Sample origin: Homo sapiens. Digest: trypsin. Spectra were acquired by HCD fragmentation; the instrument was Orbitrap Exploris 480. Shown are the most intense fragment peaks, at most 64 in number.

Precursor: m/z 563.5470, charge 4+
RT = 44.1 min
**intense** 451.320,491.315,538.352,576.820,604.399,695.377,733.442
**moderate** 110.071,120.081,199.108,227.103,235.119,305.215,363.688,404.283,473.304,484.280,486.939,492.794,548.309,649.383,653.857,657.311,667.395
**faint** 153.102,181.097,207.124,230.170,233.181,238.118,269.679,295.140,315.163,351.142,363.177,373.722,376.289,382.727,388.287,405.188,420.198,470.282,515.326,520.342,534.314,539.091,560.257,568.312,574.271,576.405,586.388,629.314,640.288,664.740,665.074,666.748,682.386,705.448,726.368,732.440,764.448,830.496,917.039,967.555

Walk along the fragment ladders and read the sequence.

With a charge of 4+, the precursor at m/z 563.5470 amounts to 2250.159 Da as a neutral molecule.

y ions read from the C-terminal end; the starting point is water plus a proton (19.018):
y1 451.320: +432.302 = K(+304.21)
y2 538.352: +87.032 = S
y3 667.395: +129.043 = E
y4 764.448: +97.053 = P
MH+ - last y ion: 1486.72 = a gap, left open

b series from the N-terminal end, starting value H+ (1.007):
b1 404.283: +403.276 = V with the terminal +304.21
b2 491.315: +87.032 = S
b3 604.399: +113.084 = L/I
b4 733.442: +129.043 = E
b5 830.496: +97.054 = P
b6 967.555: +137.059 = H

Between the cleavages of b 967.555 and y 764.448, by the precursor mass: 520.17 = a gap, left open

Putting the steps together: [+304.2071]-VSLEPH[gap 520.17]PESK[+304.2071]. This is not a full sequence. L is written for L/I.

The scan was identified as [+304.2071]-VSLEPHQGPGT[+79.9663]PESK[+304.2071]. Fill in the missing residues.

520.17 = QGPGT[+79.9663] (calculated 520.168)
Its calculated mass is 2250.154 Da, and the precursor gives 2250.159.

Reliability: 99%
Annotated peaks: 110.071 is imm. H; 199.108 is internal EP-CO; 207.124 is internal PH-CO; 227.103 is internal EP; 235.119 is internal PH; 269.679 is y2++; 305.215 is intact tag; 363.177 is internal PHQ; 373.722 is y4-H2O++; 376.289 is a1; 382.727 is y4++; 404.283 is b1; 420.198 is internal PHQG; 451.320 is y1; 473.304 is b2-H2O; 484.280 is b6++; 491.315 is b2; 520.342 is y2-H2O; 538.352 is y2; 548.309 is b7++; 568.312 is b8-NH3++; 574.271 is internal PHQGPG; 576.405 is a3; 576.820 is b8++; 586.388 is b3-H2O; 604.399 is b3; 649.383 is y3-H2O; 653.857 is b10++; 667.395 is y3; 695.377 is b11-H3PO4++; 705.448 is a4; 733.442 is b4; 764.448 is y4; 830.496 is b5; 967.555 is b6